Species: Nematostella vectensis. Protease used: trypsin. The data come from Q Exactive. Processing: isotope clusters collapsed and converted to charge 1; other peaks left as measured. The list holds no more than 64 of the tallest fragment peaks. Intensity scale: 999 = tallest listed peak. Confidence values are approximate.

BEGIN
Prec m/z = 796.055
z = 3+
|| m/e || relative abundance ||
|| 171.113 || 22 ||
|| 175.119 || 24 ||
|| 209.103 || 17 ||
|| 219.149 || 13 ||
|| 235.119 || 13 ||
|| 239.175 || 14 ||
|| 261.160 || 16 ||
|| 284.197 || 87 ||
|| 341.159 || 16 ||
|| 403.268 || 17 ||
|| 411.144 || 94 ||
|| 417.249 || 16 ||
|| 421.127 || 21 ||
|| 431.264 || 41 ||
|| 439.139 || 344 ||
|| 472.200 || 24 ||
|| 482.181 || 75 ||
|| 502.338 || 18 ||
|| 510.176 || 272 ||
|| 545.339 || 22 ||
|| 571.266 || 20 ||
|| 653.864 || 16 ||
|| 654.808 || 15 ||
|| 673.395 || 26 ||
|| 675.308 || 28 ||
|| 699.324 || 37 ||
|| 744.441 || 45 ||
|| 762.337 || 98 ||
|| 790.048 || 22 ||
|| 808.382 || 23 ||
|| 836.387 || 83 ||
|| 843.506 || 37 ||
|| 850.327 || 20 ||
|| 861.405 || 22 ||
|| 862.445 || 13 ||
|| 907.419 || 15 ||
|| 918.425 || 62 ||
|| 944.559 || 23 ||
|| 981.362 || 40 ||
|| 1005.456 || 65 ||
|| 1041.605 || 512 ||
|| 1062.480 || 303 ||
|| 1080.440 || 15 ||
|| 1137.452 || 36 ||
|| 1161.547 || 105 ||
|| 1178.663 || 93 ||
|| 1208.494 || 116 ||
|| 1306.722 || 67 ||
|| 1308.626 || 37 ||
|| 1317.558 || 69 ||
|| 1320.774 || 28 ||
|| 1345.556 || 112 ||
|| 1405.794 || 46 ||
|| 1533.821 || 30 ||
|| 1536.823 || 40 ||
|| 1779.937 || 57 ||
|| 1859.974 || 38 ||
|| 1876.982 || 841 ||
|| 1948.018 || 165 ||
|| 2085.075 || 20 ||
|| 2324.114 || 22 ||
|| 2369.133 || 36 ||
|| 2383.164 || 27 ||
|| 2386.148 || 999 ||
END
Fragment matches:
- 175.119: y1
- 545.339: y5
- 673.395: y6
- 744.441: y7
- 843.506: y8
- 944.559: y9
- 1041.605: y10
- 1178.663: y11
- 1306.722: y13
- 653.864: y13++
- 1405.794: y14
- 1536.823: y15
- 1779.937: y17
- 1876.982: y18
- 1948.018: y19
- 2085.075: y20
- 439.139: b4
- 510.176: b5
- 850.327: b8
- 981.362: b9
- 1080.440: b10
- 1137.452: b11
- 1208.494: b12
- 1345.556: b13
- 1859.974: y18-NH3
- 421.127: b4-H2O
- 482.181: b9-H2O++
- 411.144: a4
- 1317.558: a13
- 790.048: precursor-H2O+++
- 2386.148: precursor
- 171.113: VA internal
- 209.103: HA internal
- 235.119: HP internal
- 341.159: PGW internal
- 472.200: PGWM internal
- 571.266: PGWMV internal
Candidates, best first: {"C(pyrocam)GTHAPGWMVGAHPTVAQGLVTR": 0.35, "C(pyrocam)GTHAPGWMVGAHPTVAQGIVTR": 0.35}
Mass alone cannot separate the I and L versions.
Measured neutral mass: 2385.143 Da